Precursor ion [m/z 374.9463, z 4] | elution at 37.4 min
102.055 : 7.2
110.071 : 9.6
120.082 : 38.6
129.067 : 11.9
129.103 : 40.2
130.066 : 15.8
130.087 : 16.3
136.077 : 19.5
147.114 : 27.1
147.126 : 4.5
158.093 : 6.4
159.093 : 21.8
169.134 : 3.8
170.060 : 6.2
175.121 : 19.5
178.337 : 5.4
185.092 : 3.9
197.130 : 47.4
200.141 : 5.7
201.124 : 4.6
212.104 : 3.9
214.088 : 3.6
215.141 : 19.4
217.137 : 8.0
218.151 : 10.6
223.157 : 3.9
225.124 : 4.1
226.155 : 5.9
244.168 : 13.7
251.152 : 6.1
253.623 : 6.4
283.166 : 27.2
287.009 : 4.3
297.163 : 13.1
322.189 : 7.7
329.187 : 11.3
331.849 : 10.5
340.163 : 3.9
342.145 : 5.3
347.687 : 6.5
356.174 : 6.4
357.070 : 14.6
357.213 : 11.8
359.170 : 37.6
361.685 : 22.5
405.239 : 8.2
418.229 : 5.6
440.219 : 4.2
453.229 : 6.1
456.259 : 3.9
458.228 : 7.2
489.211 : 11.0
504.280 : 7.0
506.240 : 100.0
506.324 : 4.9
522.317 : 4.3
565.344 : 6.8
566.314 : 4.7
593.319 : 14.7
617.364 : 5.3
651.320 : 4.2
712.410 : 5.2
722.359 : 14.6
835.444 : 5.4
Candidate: IREGHELWEEAK [firm, 99%]
Formula: C66H101N19O21 | Mass error: +9.4 ppm | Share of listed intensity explained: 30% | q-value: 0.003 | Neutral mass: 1495.756 Da
Ion assignments: y1 at 147.114 | y2 at 218.151 | b4 at 456.259 | b5 at 593.319 | b5²⁺ at 297.163 | b6 at 722.359 | b6²⁺ at 361.685 | b7 at 835.444 | b7²⁺ at 418.229 | y1-H2O at 129.103 | y1-NH3 at 130.087 | y2-H2O at 200.141 | y2-NH3 at 201.124 | y3-H2O at 329.187 | y4-H2O at 458.228 | immonium E at 102.055 | immonium H at 110.071 | immonium W at 159.093

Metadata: Proteins were subjected to digestion with trypsin. Tandem mass spectra were obtained on Orbitrap Fusion Lumos by means of HCD fragmentation.